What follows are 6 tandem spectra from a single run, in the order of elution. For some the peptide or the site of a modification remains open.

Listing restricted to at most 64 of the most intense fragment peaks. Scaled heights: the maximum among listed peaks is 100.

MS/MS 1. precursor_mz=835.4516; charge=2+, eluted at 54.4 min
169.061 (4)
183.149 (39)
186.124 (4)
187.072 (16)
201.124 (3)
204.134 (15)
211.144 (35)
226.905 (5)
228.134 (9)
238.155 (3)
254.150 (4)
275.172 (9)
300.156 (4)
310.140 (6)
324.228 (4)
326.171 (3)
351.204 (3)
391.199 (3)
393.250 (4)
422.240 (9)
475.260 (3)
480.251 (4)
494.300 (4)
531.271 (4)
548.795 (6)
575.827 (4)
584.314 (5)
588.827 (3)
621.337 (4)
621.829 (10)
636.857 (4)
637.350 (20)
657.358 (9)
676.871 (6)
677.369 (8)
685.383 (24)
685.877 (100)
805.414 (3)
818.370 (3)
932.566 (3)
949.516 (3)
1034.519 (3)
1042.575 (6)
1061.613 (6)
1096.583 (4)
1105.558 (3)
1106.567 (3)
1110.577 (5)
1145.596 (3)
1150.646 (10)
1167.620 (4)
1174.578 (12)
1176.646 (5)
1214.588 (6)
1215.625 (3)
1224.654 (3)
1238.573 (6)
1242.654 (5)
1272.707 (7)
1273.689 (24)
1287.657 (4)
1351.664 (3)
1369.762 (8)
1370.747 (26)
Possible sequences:
#1 EGIPPDQ[Deamidated]QRLIFAGK: very likely, 95%
PTMs: deamidation on Q7; Monoisotopic mass: 1668.8835 Da; Explained intensity: 60%
Fragment ions:
- y12^2, 685.88
- internal IP-CO, 183.15
- internal IP, 211.14
- y12, 1370.75
- y11, 1273.69
- y11^2, 637.35
- b2, 187.07
- y2, 204.13
- y3, 275.17
- y4, 422.24
- y12-NH3^2, 677.37
- y9, 1061.61
- y12-H2O^2, 676.87
- internal PPD, 310.14
- y10, 1176.65
- b3, 300.16
- b2-H2O, 169.06
- y2-H2O, 186.12
- y8, 932.57
- y10^2, 588.83

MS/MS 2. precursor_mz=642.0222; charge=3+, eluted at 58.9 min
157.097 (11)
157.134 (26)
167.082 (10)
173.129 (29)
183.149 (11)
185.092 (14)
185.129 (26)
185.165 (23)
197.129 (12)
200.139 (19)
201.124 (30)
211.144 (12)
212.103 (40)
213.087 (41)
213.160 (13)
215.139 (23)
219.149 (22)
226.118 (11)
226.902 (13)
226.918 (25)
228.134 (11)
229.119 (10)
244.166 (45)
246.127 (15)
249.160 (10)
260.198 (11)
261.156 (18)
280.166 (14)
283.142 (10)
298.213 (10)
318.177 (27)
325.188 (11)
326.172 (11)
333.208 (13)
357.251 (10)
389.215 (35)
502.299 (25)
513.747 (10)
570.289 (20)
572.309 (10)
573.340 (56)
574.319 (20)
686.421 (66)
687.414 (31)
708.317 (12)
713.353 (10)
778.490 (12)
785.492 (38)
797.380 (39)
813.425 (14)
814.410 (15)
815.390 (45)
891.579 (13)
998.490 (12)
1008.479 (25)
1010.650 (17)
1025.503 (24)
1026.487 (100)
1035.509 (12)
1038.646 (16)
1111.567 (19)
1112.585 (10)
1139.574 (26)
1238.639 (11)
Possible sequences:
#1 ELQ[Deamidated]RQ[Deamidated]ASPNIVIALAGNK: likely, 80%
#2 none of these: long shot, 20%
Fragment ions:
- b9, 1026.49
- y7, 686.42
- y6, 573.34
- b7, 815.39
- internal PN, 212.10
- b7-H2O, 797.38
- y8, 785.49
- y4, 389.22
- y3, 318.18
- internal IA, 185.13
- b10, 1139.57
- internal IA-CO, 157.13
- b9-H2O, 1008.48
- y5, 502.30
- a2, 215.14
- internal IV-CO, 185.17
- b10^2, 570.29
- internal NI-CO, 200.14
- y2, 261.16
- internal SP, 185.09
- internal IV, 213.16
- a9, 998.49
- internal PNI, 325.19
- b11, 1238.64
- internal NI, 228.13
- internal SP-CO, 157.10
- b9^2, 513.75
- internal SP-H2O, 167.08
- internal IAL, 298.21

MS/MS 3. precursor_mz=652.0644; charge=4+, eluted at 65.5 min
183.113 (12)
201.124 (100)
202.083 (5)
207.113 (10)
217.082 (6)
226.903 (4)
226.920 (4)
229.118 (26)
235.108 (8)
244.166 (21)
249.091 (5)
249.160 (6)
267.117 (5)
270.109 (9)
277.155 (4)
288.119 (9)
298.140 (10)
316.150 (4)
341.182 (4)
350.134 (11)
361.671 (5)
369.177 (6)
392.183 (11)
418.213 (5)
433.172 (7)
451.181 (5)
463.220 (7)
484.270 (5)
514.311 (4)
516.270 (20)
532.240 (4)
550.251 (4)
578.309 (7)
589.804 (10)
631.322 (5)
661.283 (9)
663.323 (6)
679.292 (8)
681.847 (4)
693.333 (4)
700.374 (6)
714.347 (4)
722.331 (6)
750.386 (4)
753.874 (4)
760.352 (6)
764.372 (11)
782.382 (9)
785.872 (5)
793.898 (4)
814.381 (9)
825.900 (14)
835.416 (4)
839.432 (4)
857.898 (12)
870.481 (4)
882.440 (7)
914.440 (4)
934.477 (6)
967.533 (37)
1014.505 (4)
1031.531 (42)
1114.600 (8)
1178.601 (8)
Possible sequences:
#1 DLYAN[Deamidated]TVLSGGSTMYPGIADRM[Oxidation]QK: very likely, 90%
PTMs: deamidation on N5 and oxidation on M22; Monoisotopic mass: 2604.2200 Da; Explained intensity: 77%
Fragment ions:
- a2, 201.12
- y9, 1031.53
- y9-CH4SO, 967.53
- b2, 229.12
- y9^2, 516.27
- y16-CH4SO^2, 825.90
- y16^2, 857.90
- internal YAN[Deamidated], 350.13
- y6, 764.37
- b3, 392.18
- internal YA-CO, 207.11
- internal N[Deamidated]TV-H2O, 298.14
- b6-H2O, 661.28
- y15-CH4SO^2, 782.38
- internal AN[Deamidated]T, 288.12
- internal AN[Deamidated]T-H2O, 270.11
- y15^2, 814.38
- internal YA, 235.11
- b6, 679.29
- y4, 578.31
- b4, 463.22
- y17-CH4SO^2, 882.44
- b7-H2O, 760.35
- y6-CH4SO, 700.37
- internal N[Deamidated]T, 217.08
- internal LY-CO, 249.16
- y11^2, 663.32
- y8, 934.48
- y14^2, 785.87
- y11-CH4SO^2, 631.32
- internal YAN[Deamidated]T, 451.18
- y9-CH4SO^2, 484.27
- internal SGG, 202.08
- y14-CH4SO^2, 753.87
- y19^2, 1014.51
- y8-CH4SO, 870.48
- y17^2, 914.44
- y5, 693.33
- internal N[Deamidated]TV, 316.15
- y4-CH4SO, 514.31
- internal LY, 277.16

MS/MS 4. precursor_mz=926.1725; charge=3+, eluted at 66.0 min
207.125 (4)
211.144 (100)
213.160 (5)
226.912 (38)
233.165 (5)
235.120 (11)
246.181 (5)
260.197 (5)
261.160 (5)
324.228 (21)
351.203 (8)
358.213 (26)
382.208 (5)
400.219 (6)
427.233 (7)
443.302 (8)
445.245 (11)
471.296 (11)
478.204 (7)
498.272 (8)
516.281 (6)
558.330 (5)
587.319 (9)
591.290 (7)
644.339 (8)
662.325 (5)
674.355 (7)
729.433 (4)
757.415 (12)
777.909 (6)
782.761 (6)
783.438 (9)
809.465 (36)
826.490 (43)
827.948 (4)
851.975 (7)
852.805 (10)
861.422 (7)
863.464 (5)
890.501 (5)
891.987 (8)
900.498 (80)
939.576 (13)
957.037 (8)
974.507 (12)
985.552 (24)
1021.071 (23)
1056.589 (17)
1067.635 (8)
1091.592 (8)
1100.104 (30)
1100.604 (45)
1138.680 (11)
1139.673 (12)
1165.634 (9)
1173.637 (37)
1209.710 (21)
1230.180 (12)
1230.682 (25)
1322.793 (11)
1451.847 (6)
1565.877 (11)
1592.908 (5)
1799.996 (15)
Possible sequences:
#1 IPIFSAAGLPHNEIAAQ[Deamidated]IC[Carbamidomethyl]RQAGLVK at M+1: long shot, 30%
#2 IPIFSAAGLPHNEIAAQIC[Carbamidomethyl]RQ[Deamidated]AGLVK at M+1: long shot, 20%
#3 none of these: toss-up, 50%
Fragment ions for the leading candidate:
- b2, 211.14
- y10, 1173.64
- internal PIF, 358.21
- b3, 324.23
- b8, 757.42
- b4, 471.30
- internal PIFS, 445.25
- y10^2, 587.32
- a4, 443.30
- internal PHNEI, 591.29
- b13^2, 674.36
- internal PHNE, 478.20
- internal PIFSA, 516.28
- b5, 558.33
- y2, 246.18
- internal PHNEIA, 662.33
- a8, 729.43

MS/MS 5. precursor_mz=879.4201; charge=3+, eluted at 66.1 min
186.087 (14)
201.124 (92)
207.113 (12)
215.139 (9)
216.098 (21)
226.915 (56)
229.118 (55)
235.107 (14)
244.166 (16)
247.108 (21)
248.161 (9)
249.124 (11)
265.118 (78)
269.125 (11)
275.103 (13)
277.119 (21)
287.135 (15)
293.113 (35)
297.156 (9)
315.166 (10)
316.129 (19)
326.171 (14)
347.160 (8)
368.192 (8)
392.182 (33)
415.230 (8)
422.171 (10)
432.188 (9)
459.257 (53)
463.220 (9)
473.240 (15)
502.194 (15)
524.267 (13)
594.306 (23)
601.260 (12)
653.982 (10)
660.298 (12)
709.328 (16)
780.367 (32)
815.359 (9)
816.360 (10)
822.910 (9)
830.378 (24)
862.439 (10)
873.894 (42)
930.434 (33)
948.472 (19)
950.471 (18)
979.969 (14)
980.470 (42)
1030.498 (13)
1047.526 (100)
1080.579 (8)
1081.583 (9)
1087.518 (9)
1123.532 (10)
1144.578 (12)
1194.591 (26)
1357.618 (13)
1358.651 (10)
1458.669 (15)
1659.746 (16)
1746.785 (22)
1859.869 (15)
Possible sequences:
#1 DLYANTVLSGGSTM[Oxidation]YPGIADRM[Dioxidation]QK: very likely, 85%
#2 none of these: long shot, 15%
PTMs: oxidation on M14 and dioxidation on M22; Monoisotopic mass: 2635.2258 Da; Explained intensity: 54%
Fragment ions:
- y9, 1047.53
- a2, 201.12
- b2, 229.12
- y16^2, 873.89
- y17^2, 930.43
- b3, 392.18
- y6, 780.37
- y15^2, 830.38
- y4, 594.31
- y16, 1746.79
- internal NT, 216.10
- y8, 950.47
- y15, 1659.75
- y5, 709.33
- y17, 1859.87
- internal ANT, 287.14
- y12, 1458.67
- y18^2, 979.97
- internal AN, 186.09
- internal YA, 235.11
- y19^2, 1030.50
- y9^2, 524.27
- y11, 1357.62
- b6-H2O, 660.30
- internal YA-CO, 207.11
- internal ANT-H2O, 269.13
- internal NTV, 315.17
- internal NTV-H2O, 297.16
- b4, 463.22
- y20^2, 1087.52

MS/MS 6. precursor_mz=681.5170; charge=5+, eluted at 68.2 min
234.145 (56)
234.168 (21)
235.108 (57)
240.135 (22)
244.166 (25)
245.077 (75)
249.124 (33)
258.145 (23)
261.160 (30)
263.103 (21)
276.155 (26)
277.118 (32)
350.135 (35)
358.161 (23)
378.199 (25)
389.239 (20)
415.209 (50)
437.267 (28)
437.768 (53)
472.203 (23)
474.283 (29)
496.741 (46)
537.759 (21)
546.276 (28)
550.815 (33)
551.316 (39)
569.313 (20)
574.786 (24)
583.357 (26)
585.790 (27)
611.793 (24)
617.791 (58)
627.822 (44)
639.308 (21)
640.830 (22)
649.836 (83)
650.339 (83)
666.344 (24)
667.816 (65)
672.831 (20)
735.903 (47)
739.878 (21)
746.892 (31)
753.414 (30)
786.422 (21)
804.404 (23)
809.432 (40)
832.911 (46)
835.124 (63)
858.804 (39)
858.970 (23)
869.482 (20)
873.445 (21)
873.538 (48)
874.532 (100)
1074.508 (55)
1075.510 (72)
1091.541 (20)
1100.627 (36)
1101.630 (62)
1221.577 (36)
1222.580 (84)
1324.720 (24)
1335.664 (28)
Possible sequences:
#1 RAFVHW[Dioxidation]YVGEGM[Oxidation]EEGEFSEAREDLAALEK: toss-up, 40%
#2 none of these: toss-up, 60%
Fragment ions:
- b8-NH3 M+1, 1075.51
- b11^2, 667.82
- b8-NH3, 1074.51
- b6^2, 415.21
- y15^2, 832.91
- b7^2, 496.74
- b4, 474.28
- b8^2, 546.28
- y2, 276.16
- b9^2, 574.79
- y12^2, 666.34
- internal EDL, 358.16
- y2-H2O, 258.15
- y14^2, 804.40
- b10^2, 639.31
- y13^2, 739.88
- b8-NH3^2, 537.76
- b8, 1091.54
- y3, 389.24

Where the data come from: The protease used was trypsin. The instrument in this experiment was Orbitrap Exploris 480; ions were fragmented by HCD.